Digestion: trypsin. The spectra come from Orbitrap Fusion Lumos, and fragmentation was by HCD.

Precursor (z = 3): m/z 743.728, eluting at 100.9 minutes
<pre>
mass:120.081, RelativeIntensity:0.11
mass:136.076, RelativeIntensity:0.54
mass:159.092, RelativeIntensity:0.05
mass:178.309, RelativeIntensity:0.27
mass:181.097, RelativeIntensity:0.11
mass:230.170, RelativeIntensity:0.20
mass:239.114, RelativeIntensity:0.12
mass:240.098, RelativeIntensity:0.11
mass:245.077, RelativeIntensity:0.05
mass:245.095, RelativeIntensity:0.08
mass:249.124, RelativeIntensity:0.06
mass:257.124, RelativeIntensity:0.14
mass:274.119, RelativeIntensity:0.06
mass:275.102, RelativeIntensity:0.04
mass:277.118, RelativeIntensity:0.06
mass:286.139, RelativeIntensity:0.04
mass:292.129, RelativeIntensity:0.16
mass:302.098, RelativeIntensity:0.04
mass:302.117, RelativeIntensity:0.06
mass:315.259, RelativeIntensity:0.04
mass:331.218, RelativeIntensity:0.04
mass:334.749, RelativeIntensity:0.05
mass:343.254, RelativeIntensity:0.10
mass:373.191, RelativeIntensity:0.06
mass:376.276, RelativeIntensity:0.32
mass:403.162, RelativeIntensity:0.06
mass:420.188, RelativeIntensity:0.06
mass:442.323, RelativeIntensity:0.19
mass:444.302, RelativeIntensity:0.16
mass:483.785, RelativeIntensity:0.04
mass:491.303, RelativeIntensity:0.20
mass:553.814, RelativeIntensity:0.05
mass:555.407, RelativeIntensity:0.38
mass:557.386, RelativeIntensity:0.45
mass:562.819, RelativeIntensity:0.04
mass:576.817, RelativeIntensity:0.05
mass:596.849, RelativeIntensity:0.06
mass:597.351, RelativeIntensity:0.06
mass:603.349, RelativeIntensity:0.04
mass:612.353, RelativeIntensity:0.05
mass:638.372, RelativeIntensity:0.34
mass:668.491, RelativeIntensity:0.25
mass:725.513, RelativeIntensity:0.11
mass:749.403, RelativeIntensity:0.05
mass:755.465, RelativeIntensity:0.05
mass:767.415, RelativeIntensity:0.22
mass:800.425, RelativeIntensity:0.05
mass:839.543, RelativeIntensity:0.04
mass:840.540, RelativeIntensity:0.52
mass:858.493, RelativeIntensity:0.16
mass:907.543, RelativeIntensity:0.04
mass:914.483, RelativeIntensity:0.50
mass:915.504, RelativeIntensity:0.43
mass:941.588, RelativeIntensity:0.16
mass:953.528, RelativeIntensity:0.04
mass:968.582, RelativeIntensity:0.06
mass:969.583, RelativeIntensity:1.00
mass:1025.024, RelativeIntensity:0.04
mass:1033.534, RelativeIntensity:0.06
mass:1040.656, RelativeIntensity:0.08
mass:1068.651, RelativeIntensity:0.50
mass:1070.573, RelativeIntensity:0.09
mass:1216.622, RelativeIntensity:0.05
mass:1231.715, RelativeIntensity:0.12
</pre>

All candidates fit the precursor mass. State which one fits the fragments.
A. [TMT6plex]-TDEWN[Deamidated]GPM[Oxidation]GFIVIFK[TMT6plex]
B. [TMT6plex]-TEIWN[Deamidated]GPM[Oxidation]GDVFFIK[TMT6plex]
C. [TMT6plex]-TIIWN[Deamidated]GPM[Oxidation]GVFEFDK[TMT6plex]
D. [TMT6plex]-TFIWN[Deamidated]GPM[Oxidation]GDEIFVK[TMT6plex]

C; [TMT6plex]-TIIWN[Deamidated]GPM[Oxidation]GVFEFDK[TMT6plex]. b and y ions matched in the spectrum: 2 for A, 2 for B, 11 for C and 2 for D.

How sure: 0.95
Annotation: 914.48 [y5], 557.39 [b3], 638.37 [y3], 376.28 [y1], 767.42 [y4], 230.17 [tag ion], 491.30 [y2], 444.30 [b2], 858.49 [b5], 120.08 [immonium F], 1070.57 [y7], 302.12 [int. GPM[Oxidation]], 159.09 [immonium W], 1216.62 [b9], 749.40 [y4-H2O], 331.22 [b1]